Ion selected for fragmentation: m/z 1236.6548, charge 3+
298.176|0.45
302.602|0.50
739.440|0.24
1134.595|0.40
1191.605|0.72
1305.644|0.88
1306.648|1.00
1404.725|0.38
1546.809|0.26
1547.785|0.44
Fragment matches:
mz,ion
298.176,b3
739.440,b8
1134.595,y10
1191.605,y11
1305.644,y12
1306.648,y12 M+1
1404.725,y13
1546.809,y15
Peptide matches:
#1 TPVVASALIGASRPEQLDENIAAVNGPAFTTEELAR [60%]
#2 other [40%]
Observed mass: 3706.943 Da

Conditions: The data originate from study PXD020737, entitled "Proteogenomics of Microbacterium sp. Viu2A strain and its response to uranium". The sample was obtained from Microbacterium sp. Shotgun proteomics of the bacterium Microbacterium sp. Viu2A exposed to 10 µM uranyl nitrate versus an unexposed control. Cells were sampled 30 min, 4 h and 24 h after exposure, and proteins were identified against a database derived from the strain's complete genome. The protease here was trypsin. Run on Q Exactive HF.